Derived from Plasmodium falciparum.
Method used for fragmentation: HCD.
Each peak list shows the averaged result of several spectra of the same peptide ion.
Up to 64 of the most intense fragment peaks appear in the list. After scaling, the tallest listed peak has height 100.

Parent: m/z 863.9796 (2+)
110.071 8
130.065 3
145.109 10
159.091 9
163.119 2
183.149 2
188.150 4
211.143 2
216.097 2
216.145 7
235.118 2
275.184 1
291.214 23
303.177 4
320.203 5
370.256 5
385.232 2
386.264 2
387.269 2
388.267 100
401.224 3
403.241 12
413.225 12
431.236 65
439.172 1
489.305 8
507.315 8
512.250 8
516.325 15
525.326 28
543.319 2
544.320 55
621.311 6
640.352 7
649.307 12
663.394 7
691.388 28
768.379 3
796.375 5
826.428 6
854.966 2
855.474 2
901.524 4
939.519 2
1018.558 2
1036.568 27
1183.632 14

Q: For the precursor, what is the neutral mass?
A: 1725.945 Da, found by subtracting 1.00728 from the m/z and multiplying the difference by 2.

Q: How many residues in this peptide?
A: The peptide is 12 residues long.

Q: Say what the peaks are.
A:
291.214 y1
388.267 y2
525.326 y3
640.352 y4
826.428 y5
939.519 y6
1036.568 y7
1183.632 y8
216.145 b1
303.177 b2
431.236 b3
544.320 b4
691.388 b5
901.524 b7
370.256 y2-H2O
507.315 y3-H2O
1018.558 y7-H2O
413.225 b3-H2O
188.150 a1
275.184 a2
403.241 a3
516.325 a4
663.394 a5
854.966 prec-H2O²⁺
183.149 int PL-CO
211.143 int PL
216.097 int SQ
235.118 int HP
439.172 int WDH
512.250 int PLWD
649.307 int PLWDH
110.071 imm. H
159.091 imm. W
145.109 cleaved tag
855.474 prec-H2O²⁺ 13C

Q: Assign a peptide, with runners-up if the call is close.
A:
- [+144.1021]-ASQIFPLWDHPK[+144.1021] (99%)

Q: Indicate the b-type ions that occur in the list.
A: b1, b2, b3, b4, b5 and b7.

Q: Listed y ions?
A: y1, y2, y3, y4, y5, y6, y7 and y8.